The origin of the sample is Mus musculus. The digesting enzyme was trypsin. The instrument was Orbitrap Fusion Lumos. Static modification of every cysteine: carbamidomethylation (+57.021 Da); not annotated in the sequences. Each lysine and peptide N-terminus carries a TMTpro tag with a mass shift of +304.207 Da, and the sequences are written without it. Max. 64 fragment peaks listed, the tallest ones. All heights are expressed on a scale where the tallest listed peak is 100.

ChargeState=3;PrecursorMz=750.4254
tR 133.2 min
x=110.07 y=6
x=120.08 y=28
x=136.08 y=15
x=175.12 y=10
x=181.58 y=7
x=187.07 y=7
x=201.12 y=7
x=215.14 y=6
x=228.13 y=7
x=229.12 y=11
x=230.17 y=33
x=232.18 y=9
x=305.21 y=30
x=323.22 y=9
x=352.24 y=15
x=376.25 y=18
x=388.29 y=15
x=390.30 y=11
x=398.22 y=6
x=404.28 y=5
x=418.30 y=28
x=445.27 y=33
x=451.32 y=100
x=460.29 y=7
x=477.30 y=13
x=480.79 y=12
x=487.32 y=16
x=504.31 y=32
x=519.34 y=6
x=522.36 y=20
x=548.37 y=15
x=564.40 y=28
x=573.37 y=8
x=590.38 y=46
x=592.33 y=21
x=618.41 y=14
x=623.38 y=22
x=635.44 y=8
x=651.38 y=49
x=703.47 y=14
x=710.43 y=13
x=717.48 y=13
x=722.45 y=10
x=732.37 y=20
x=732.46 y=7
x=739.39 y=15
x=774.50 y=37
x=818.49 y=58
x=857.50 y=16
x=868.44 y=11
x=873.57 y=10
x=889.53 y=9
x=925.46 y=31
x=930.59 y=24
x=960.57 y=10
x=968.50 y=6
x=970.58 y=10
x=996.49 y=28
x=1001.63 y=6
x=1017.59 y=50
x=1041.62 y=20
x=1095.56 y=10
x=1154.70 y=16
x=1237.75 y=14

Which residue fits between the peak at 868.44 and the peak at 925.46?
Gap 57.02: glycine (G), residue mass 57.02.

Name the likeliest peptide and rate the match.
GTEFEGAVIALFHLLATR, very high, 99%

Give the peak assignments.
[(175.12, "y1"), (460.29, "y4"), (573.37, "y5"), (710.43, "y6"), (857.50, "y7"), (970.58, "y8"), (1041.62, "y9"), (1154.70, "y10"), (592.33, "b3"), (739.39, "b4"), (868.44, "b5"), (925.46, "b6"), (996.49, "b7"), (1095.56, "b8"), (445.27, "b2-H2O"), (968.50, "a7"), (228.13, "internal-GAV"), (398.22, "internal-LFH"), (110.07, "imm H"), (120.08, "imm F"), (305.21, "whole tag")]

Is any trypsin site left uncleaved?
No missed sites.

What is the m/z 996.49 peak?
m/z 996.49: b7, the first 7 residues (GTEFEGA), charge 1+.

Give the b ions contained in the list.
b3, b4, b5, b6, b7 and b8.

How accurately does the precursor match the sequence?
Against the calculated m/z of 750.4253, the error is +0.1 ppm.